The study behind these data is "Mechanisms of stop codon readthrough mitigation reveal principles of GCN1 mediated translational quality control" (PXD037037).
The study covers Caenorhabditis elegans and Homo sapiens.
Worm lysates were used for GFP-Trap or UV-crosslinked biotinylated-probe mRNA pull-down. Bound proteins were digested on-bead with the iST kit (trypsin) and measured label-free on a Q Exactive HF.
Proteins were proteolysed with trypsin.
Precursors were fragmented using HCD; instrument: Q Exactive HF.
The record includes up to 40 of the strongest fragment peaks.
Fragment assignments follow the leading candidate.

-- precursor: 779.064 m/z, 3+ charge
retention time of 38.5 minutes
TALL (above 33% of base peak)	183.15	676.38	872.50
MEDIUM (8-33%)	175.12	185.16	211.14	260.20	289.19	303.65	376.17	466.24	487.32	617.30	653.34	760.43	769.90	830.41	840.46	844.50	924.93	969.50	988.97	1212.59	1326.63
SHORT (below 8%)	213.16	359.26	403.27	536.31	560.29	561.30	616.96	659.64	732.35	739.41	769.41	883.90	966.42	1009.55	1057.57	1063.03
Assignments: 260.20 y2 +LK | 359.26 y3 +V | 487.32 y4 +Q | 739.41 y6 +HD | 840.46 y7 +T | 969.50 y8 +E | 1212.59 y10 +NE | 1326.63 y11 +N | 732.35 y12++ +H | 830.41 y14++ +PV | 1063.03 y18++ | 211.14 b2 +PI | 676.38 b6 | 872.50 b8 +PV | 1009.55 b9 +H | 924.93 b16++ | 988.97 b17++ +Q | 183.15 a2 | 844.50 a8 | 185.16 int. VL-CO | 213.16 int. VL | 466.24 int. PRPD
Possible identities:
1. PIPRPDPVHNNEETHDQVLK (confident)
PTMs: none | Elemental formula: C101H159N31O33 | Monoisotopic mass: 2334.1717 Da | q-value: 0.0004 | From protein: Large ribosomal subunit protein mL42 (MRPL42, Q9Y6G3) | Protein's organism: Homo sapiens | Observed mass: 2334.170 Da